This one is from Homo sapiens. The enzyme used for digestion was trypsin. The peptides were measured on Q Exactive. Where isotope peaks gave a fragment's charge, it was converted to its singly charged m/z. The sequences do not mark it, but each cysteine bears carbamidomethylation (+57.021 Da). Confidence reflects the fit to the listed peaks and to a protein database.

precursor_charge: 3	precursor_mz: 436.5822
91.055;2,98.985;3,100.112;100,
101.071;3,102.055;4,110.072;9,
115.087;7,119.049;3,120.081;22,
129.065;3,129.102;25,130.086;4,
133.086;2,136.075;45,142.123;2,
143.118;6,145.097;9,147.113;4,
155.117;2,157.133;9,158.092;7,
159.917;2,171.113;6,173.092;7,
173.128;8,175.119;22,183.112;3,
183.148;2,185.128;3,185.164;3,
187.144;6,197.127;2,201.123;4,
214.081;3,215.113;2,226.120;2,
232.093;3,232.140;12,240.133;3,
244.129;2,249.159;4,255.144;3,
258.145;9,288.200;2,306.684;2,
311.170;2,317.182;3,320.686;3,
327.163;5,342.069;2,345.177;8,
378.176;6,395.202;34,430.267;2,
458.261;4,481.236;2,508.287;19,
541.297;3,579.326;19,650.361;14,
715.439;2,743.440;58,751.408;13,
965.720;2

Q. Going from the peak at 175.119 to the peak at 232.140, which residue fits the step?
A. The interval measures 57.021 and matches glycine (G), residue mass 57.021.

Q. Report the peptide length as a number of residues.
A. Residue count: 13.

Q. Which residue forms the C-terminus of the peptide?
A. R = arginine.

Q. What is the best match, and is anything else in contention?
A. LSSGLVTAALYGR, 98%

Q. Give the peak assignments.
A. [(136.075, "immonium Y"), (158.092, "y1-NH3"), (173.128, "a2"), (175.119, "y1"), (183.112, "b2-H2O"), (201.123, "b2"), (214.081, "SSG-H2O internal"), (215.113, "y2-NH3"), (226.120, "TAA-H2O internal"), (232.093, "SSG internal"), (232.140, "y2"), (240.133, "SGL-H2O internal"), (244.129, "TAA internal"), (258.145, "SGL internal"), (317.182, "a4"), (327.163, "b4-H2O"), (345.177, "b4"), (378.176, "y3-NH3"), (395.202, "y3"), (430.267, "a5"), (458.261, "b5"), (508.287, "y4"), (579.326, "y5"), (650.361, "y6"), (751.408, "y7")]